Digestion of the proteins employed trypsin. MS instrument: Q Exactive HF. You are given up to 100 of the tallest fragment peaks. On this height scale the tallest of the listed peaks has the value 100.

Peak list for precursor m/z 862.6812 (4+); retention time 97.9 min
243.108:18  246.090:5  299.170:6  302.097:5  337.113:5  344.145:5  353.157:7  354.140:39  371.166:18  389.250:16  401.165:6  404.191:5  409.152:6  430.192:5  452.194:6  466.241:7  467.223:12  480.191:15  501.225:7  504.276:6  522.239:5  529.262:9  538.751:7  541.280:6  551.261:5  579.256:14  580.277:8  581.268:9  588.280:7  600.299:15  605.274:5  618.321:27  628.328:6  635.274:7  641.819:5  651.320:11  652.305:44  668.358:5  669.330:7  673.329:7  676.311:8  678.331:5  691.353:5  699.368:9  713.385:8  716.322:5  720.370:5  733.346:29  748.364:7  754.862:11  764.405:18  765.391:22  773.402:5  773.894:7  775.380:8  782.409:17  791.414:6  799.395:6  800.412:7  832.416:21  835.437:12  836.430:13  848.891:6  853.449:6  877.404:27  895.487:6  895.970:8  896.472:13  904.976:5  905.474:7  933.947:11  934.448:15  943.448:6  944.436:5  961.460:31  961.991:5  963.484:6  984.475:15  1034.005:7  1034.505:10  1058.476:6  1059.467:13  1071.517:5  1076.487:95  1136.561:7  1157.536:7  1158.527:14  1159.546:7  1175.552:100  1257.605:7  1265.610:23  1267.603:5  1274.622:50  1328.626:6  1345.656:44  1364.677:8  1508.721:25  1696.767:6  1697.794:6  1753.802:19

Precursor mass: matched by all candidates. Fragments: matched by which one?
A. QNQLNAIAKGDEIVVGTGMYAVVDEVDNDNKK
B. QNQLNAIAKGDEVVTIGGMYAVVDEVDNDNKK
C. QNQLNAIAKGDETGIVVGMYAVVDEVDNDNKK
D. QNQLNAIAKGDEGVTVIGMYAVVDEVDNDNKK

Option B. Matches among the b and y ions: 24 for A, 31 for B, 24 for C and 24 for D.

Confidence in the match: 99%
Fragment annotation: 389.250 [y3], 504.276 [y4], 618.321 [y5], 733.346 [y6], 832.416 [y7], 961.460 [y8], 1076.487 [y9], 538.751 [y9++], 1175.552 [y10], 588.280 [y10++], 1274.622 [y11], 1345.656 [y12], 673.329 [y12++], 1508.721 [y13], 754.862 [y13++], 1696.767 [y15], 848.891 [y15++], 1753.802 [y16], 877.404 [y16++], 933.947 [y17++], 984.475 [y18++], 1034.005 [y19++], 243.108 [b2], 371.166 [b3], 669.330 [b6], 782.409 [b7], 853.449 [b8], 641.819 [b12++], 691.353 [b13++], 791.414 [b15++], 904.976 [b18++], 716.322 [y6-NH3], 943.448 [y8-H2O], 944.436 [y8-NH3], 1058.476 [y9-H2O], 1059.467 [y9-NH3], 1157.536 [y10-H2O], 1158.527 [y10-NH3], 1257.605 [y11-NH3], 1328.626 [y12-NH3], 353.157 [b3-H2O], 354.140 [b3-NH3], 466.241 [b4-H2O], 467.223 [b4-NH3], 580.277 [b5-H2O], 581.268 [b5-NH3], 651.320 [b6-H2O], 652.305 [b6-NH3], 764.405 [b7-H2O], 765.391 [b7-NH3], 835.437 [b8-H2O], 836.430 [b8-NH3], 1136.561 [b11-NH3], 1265.610 [b12-NH3], 1364.677 [b13-NH3], 895.970 [b18-H2O++], 896.472 [b18-NH3++], 961.991 [b19-NH3++], 246.090 [internal GGM], 299.170 [internal LNA], 302.097 [internal GDE], 344.145 [internal DEV], 401.165 [internal GDEV], 409.152 [internal GGMY], 430.192 [internal KGDE], 905.474 [b18++ isotope], 934.448 [y17++ isotope], 1034.505 [y19++ isotope]